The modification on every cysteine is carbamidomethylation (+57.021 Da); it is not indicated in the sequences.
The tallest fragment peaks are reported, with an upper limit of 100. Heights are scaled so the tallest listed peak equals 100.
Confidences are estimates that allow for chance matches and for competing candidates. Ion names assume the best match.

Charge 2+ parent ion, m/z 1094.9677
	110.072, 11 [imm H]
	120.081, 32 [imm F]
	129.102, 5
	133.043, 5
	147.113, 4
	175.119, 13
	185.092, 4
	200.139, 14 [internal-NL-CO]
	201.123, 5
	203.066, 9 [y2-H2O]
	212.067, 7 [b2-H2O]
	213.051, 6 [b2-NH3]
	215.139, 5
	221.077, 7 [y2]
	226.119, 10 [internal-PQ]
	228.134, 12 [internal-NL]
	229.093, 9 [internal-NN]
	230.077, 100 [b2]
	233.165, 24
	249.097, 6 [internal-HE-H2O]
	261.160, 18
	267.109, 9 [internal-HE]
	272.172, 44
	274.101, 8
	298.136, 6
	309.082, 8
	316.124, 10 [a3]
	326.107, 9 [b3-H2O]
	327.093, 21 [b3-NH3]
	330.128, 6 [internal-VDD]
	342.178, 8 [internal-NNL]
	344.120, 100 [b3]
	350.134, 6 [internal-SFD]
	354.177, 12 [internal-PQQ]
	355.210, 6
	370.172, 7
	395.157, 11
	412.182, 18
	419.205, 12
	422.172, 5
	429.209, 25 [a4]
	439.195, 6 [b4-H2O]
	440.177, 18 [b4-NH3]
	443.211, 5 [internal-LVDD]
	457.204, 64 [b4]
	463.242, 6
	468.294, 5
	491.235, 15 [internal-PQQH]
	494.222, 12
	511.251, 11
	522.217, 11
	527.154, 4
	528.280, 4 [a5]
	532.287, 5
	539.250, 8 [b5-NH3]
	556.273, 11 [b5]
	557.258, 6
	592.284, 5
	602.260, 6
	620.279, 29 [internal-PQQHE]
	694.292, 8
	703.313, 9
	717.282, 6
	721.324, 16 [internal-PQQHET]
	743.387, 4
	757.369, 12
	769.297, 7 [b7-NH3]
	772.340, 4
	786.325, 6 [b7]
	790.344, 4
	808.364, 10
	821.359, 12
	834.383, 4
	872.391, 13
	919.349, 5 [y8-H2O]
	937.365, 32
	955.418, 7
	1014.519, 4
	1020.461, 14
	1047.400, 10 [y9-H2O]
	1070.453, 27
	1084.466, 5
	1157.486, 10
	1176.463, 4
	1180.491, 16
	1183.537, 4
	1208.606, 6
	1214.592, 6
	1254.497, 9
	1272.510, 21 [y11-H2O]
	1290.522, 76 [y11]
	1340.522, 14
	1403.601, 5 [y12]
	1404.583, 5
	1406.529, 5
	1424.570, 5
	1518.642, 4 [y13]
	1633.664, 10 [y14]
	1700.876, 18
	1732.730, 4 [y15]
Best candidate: DNNLVDDIPQQHETSFDSD
Posterior probability: 99%
Next best: none in contention
Theoretical neutral mass: 2187.9192 Da
Precursor error: +0.7 ppm
Matched intensity: 58%
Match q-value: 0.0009
Termini: one end was not made by the enzyme

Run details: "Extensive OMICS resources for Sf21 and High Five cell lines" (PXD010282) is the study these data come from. Species listed for the study: Spodoptera frugiperda and Trichoplusia ni. Protease: trypsin. Note that fragments of known charge are reported as if singly charged.